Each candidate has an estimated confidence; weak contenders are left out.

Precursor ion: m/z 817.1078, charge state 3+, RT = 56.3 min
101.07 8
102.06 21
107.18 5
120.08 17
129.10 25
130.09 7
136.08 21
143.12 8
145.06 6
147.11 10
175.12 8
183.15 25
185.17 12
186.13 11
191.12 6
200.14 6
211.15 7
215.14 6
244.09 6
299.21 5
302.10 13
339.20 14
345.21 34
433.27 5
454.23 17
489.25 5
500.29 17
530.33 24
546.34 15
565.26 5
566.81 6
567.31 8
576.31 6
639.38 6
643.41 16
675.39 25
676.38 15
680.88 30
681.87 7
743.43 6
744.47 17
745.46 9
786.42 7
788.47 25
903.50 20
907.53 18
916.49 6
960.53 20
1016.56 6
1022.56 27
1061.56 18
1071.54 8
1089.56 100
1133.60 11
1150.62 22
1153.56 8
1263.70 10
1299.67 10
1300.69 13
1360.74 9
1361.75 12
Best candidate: RLYLELN[+0.9840]GEPLQDYTLGKPTK 99%
Elemental formula: C111H177N27O35 | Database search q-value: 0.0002 | Protein match: Mitochondrial hydrolase YKR070W (YKR070W, P36151) | Protein positions: 229-249 | Order not shown by the fragments: R1-Y3, G17-K18, P19-T20
Ion assignments:
  147.11 y1
  345.21 y3
  530.33 y5
  643.41 y6
  744.47 y7
  907.53 y8
  1022.56 y9
  1150.62 y10
  1263.70 y11
  1360.74 y12
  680.88 y12^2
  433.27 b3
  546.34 b4
  675.39 b5
  788.47 b6
  903.50 b7
  960.53 b8
  1089.56 b9
  1299.67 b11
  129.10 y1-H2O
  130.09 y1-NH3
  1133.60 y10-NH3
  566.81 y10-H2O^2
  567.31 y10-NH3^2
  1071.54 b9-H2O
  183.15 int. PL-CO
  186.13 int. GK
  211.15 int. PL
  215.14 int. TL
  244.09 int. QD
  299.21 int. LGK
  302.10 int. N[+0.9840]GE
  339.20 int. PLQ
  454.23 int. PLQD
  101.07 imm. Q
  102.06 imm. E
  136.08 imm. Y

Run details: Sampled organism(s): Saccharomyces cerevisiae. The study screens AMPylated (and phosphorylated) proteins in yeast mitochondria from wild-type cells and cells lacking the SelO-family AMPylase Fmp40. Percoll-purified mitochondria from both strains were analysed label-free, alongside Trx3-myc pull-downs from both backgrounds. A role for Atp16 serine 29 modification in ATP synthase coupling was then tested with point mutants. Recorded for this sample: material: mitochondria; genotype: fmp40 deletion; method: Orbitrap Exploris 480, DDA positive mode. Proteolytic enzyme: trypsin. Fragmentation mode: HCD.